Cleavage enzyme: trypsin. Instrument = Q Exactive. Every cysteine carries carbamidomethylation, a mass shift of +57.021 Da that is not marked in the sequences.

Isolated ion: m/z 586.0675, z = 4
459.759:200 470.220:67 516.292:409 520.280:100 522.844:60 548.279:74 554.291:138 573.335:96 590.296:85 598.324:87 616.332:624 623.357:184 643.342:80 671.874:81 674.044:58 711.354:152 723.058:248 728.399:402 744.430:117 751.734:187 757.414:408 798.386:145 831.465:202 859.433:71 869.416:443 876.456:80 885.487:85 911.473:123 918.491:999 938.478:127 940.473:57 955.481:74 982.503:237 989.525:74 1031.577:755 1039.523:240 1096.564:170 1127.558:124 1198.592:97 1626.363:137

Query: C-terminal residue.
Lysine [K].

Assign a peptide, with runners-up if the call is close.
ASYLRYDLNTIISSKPKDEK
Assignment confidence: near certain, 99%
Could also be: none found

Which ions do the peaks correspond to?
616.332 (y5) | 744.430 (y6) | 831.465 (y7) | 918.491 (y8) | 1031.577 (y9) | 516.292 (y9++) | 623.357 (y11++) | 674.044 (y17+++) | 728.399 (y18+++) | 757.414 (y19+++) | 869.416 (b7) | 982.503 (b8) | 598.324 (y5-H2O) | 671.874 (y12-NH3++) | 590.296 (b10-H2O++)

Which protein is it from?
Oxygen-evolving enhancer protein 3-1, chloroplastic (PSBQ1, Q9XFT3), residues 157 to 176; the same sequence is also encoded elsewhere (other genes: 3).

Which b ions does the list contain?
b7 and b8.

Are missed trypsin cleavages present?
missed=2; after R5 and K17.

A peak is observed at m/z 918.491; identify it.
m/z: 918.491 | Ion: y8 | Description: the last 8 residues (SSKPKDEK), charge 1+